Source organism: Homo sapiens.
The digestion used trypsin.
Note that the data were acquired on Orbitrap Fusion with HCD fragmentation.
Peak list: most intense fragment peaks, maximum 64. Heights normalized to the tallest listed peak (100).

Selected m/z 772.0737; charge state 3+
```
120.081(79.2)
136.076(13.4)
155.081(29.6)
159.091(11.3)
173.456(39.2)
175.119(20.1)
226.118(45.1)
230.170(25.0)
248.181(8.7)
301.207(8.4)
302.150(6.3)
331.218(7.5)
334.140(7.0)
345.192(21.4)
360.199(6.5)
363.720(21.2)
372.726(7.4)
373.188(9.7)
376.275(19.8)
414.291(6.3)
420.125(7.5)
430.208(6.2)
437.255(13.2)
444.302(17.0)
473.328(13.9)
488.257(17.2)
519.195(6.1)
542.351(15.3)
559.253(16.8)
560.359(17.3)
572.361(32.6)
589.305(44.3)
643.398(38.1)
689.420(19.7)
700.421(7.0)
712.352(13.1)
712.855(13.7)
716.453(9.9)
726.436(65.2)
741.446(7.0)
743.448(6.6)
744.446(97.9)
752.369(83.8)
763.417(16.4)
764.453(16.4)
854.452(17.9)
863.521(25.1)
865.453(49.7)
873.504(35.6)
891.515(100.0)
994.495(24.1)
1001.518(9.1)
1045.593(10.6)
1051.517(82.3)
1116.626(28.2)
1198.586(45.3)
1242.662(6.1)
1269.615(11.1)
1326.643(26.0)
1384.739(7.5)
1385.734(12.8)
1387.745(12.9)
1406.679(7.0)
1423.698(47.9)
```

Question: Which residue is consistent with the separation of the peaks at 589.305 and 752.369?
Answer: Observed difference: 163.064. Matching residue: tyrosine (Y). Residue mass: 163.063.

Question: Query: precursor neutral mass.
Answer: In daltons, 2313.199, from (m/z − 1.00728) × 3.

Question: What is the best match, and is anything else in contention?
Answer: (tmt)-TLQATFPGAFGELYTQNAR (confident)

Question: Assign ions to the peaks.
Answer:
891.515 → b6
744.446 → b5
752.369 → y6
1051.517 → y9
120.081 → immonium F
726.436 → b5-H2O
865.453 → y7
1423.698 → y13
1198.586 → y10
226.118 → PGA internal
589.305 → y5
643.398 → b4
873.504 → b6-H2O
572.361 → b3
155.081 → PG internal
1116.626 → b9
1326.643 → y12
863.521 → a6
230.170 → tag ion
994.495 → y8
175.119 → y1
488.257 → y4
444.302 → b2
559.253 → PGAFGE internal
712.855 → y13++ 13C
136.076 → immonium Y
712.352 → y13++
1269.615 → y11
1045.593 → b8
716.453 → a5
373.188 → FPGA internal
331.218 → b1
1406.679 → y13-NH3
334.140 → FGE internal
360.199 → y3
302.150 → FPG internal
430.208 → PGAFG internal

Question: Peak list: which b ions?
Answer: b1, b2, b3, b4, b5, b6, b8 and b9.

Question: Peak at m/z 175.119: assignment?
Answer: The peak at m/z 175.119 is assigned to y1, which represents the last residue (R), charge 1+.

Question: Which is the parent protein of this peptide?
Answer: Glypican-1 (GPC1, P35052), residues 121 to 139.

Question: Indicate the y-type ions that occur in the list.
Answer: y1, y3, y4, y5, y6, y7, y8, y9, y10, y11, y12 and y13.